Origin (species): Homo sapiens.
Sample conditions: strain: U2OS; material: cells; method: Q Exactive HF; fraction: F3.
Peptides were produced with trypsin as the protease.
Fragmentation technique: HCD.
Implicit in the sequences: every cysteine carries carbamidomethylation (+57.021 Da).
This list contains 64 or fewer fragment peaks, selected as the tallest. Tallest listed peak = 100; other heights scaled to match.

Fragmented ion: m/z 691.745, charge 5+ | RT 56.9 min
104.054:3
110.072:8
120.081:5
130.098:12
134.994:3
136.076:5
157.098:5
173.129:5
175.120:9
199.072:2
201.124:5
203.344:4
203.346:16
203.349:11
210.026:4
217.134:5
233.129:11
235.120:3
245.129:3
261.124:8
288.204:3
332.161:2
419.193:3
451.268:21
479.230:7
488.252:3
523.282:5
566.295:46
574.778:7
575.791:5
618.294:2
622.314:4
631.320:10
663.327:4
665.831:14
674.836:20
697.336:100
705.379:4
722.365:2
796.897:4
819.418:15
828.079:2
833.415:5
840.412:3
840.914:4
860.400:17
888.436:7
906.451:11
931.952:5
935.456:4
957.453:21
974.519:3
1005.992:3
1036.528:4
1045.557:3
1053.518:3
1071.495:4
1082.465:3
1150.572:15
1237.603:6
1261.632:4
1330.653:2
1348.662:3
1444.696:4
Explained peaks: 175.120 y1 +R, 288.204 y2 +I, 451.268 y3 +Y, 566.295 y4 +D, 697.336 y5 +M, 860.400 y6 +Y, 957.453 y7 +P, 479.230 y7++, 1071.495 y8 +N, 1444.696 y11 +PYI, 888.436 y14++ +PPH, 931.952 y15++ +S, 201.124 b2 +IS, 705.379 b6, 974.519 b9 +PTA, 1045.557 b10 +A, 523.282 b10++, 1261.632 b12 +SE, 631.320 b12++, 1348.662 b13 +S, 674.836 b13++, 796.897 b15++ +PF, 840.412 b16++ +S, 1005.992 b19++ +PPH, 833.415 b23+++, 622.314 b12-H2O++, 1330.653 b13-H2O, 665.831 b13-H2O++, 173.129 a2, 217.134 int PF-CO, 233.129 int PY-CO, 235.120 int PH, 245.129 int PF, 261.124 int PY, 332.161 int SPF, 419.193 int SPFS, 488.252 int PYIN, 663.327 int PFSPPH, 722.365 int PHPYIN, 104.054 M immonium, 110.072 H immonium, 120.081 F immonium, 136.076 Y immonium, 840.914 b16++ iso1
Potential peptides:
- ISPHRNPTAASESPFSPPHPYINPYMDYIR | 99%
PTMs: none
Molecular formula: C157H228N42O45S
Cleavages seen: 17 of 29
Protein: Transcriptional activator GLI3 (GLI3, P10071)
Residues: 176-205
Protein's organism: Homo sapiens
Stretches of unproven order: I1-S2, P3-N6, P7-A9, S11-E12, P14-F15, P17-H19, P20-I22